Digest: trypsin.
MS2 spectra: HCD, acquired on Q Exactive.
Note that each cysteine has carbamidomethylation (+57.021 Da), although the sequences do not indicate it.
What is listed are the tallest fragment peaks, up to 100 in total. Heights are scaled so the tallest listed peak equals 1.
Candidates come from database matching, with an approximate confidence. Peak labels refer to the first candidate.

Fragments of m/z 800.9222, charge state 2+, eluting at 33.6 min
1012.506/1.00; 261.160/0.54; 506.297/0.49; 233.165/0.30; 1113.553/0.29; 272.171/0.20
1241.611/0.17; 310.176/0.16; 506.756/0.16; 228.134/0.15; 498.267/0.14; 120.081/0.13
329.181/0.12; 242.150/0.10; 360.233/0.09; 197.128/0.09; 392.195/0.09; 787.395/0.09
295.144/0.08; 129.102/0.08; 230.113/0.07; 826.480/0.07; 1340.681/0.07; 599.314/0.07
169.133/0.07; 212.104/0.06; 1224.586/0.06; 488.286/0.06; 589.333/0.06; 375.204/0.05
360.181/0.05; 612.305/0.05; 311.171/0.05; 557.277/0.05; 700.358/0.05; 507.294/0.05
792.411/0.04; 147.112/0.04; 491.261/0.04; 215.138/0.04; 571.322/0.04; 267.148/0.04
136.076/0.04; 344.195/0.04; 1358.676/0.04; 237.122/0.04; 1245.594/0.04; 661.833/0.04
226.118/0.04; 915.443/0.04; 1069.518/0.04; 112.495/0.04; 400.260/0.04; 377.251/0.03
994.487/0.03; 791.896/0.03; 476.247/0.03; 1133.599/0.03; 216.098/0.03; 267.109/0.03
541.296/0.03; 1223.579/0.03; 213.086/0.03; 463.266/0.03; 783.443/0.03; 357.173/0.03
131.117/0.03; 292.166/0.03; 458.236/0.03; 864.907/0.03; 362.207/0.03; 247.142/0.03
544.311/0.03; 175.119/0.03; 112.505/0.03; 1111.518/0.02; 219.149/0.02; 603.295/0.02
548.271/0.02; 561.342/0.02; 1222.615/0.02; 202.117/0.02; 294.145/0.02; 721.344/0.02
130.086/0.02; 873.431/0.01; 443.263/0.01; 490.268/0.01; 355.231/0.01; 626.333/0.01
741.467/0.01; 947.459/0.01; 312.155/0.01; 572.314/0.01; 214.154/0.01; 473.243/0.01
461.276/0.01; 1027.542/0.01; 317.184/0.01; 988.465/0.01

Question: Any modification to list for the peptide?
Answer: Negative.

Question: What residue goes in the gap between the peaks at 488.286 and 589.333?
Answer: They sit 101.047 apart, and that matches threonine (T) (residue mass 101.048).

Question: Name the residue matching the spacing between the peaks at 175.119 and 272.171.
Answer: Difference 97.052, in line with proline (P) (residue mass 97.053).

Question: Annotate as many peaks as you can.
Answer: y1 (175.119); y2 (272.171); y4 (498.267); y5 (599.314); y6 (700.358); y7 (787.395); y9 (1012.506); y9(2+) (506.756); y10 (1113.553); y10(2+) (557.277); y11 (1241.611); y12 (1340.681); b2 (261.160); b4 (488.286); b5 (589.333); y9-18 (994.487); y10-18(2+) (548.271); y11-17 (1224.586); y11-18(2+) (612.305); y12-18(2+) (661.833); b5-18 (571.322); a2 (233.165); a5 (561.342); precursor-17(2+) (792.411); internal QT-28 (202.117); internal QT-18 (212.104); internal QS (216.098); internal FV-28 (219.149); internal PQ (226.118); internal VQ (228.134); internal QT (230.113); internal FV (247.142); internal VQT-18 (311.171); internal VQT (329.181); internal FVQ (375.204); internal FVQT (476.247); immonium F (120.081)

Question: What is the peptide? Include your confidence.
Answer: LFVQTPQSTTPEPR
ID confidence: 99%